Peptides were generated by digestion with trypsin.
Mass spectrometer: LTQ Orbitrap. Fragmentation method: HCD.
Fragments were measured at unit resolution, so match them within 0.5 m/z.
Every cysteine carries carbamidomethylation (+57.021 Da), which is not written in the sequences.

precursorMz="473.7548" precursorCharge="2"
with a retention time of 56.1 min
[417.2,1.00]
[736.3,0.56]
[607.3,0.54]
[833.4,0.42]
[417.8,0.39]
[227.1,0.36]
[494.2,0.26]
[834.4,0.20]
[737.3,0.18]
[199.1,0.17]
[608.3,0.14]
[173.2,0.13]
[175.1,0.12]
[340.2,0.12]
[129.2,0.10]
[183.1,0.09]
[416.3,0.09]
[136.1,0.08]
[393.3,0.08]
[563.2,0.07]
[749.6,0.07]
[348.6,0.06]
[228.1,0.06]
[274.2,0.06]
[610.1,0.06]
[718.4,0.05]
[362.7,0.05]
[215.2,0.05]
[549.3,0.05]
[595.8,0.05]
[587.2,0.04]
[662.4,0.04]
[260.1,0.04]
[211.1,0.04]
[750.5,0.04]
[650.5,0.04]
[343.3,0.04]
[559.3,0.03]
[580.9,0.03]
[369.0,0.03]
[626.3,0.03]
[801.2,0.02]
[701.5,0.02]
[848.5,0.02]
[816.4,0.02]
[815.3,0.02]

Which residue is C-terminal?
Arginine (R)

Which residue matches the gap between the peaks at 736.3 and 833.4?
The gap comes to 97.1. The residue that fits is proline (P), residue mass 97.1.

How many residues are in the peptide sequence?
A total of 8 residues.

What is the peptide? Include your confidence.
IPEITMSR
Confidence: 99%
Lower-ranked matches: none close

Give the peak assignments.
ion	m/z
y1	175.1
a2	183.1
b2	211.1
b3	340.2
y3	393.3
y7++	417.2
y4	494.2
y5	607.3
y5 13C	608.3
y6-H2O	718.4
y6	736.3
y6 13C	737.3
y7-H2O	815.3
y7-NH3	816.4
y7	833.4
y7 13C	834.4

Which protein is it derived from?
Vitellogenin 4 precursor (vtg4, A0A8M1NAN4), residues 1317 to 1324.

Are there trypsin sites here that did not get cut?
The peptide contains none.

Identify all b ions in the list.
b2 and b3.

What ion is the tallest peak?
You are looking at y7++ at m/z 417.2, which corresponds to the last 7 residues (PEITMSR), charge 2+.